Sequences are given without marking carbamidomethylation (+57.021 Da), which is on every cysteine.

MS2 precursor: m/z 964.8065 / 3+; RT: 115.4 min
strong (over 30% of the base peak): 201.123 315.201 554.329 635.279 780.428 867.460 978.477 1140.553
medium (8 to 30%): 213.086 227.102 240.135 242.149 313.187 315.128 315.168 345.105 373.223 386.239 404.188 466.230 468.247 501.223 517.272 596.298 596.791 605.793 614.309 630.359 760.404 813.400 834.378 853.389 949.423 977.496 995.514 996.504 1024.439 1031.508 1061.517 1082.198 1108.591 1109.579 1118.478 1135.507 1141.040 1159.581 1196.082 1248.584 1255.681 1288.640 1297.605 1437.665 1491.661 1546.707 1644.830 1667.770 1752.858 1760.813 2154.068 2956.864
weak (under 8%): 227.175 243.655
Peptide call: LSVGEQPDVAHDPYEFLQSPEPAAPAK 0.90
Mods: none | Formula: C130H194N32O43 | Theoretical neutral mass: 2891.3978 Da | Precursor error: -0.0 ppm | Matched intensity: 59% | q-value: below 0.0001 | Protein match: Bromodomain-containing protein 9 (Brd9, Q3UQU0) | Protein's organism: Mus musculus | Residues the ladder does not order: L1-S2, V3-Q6, P7-A10, H11-D12, P13-E15, P20-E21, P22-A23, P25-K27
Marked peaks: 201.123 -> b2; 213.086 -> internal-PD; 227.102 -> internal-PE; 240.135 -> internal-PAA; 242.149 -> internal-LQ; 315.128 -> internal-GEQ; 315.201 -> y3; 386.239 -> y4; 466.230 -> internal-PEPAA; 468.247 -> b5-H2O; 554.329 -> y6; 596.298 -> b6-H2O; 614.309 -> b6; 635.279 -> internal-PDVAHD; 780.428 -> y8; 867.460 -> y9; 977.496 -> y10-H2O; 978.477 -> b10-H2O; 995.514 -> y10; 996.504 -> b10; 1108.591 -> y11; 1248.584 -> b12; 1255.681 -> y12; 1491.661 -> b14-NH3; 1644.830 -> y15

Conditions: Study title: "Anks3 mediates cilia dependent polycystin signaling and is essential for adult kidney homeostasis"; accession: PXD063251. Sample species: Mus musculus. Sample details: strain: Pkd1 flox/flox; Pax8rtTA; TetOCre; material: primary kidney cell culture; extract: anti-Anks3 immunoprecipitate, 75 kDa gel band. Digested with trypsin. The instrument in this experiment was Q Exactive Plus.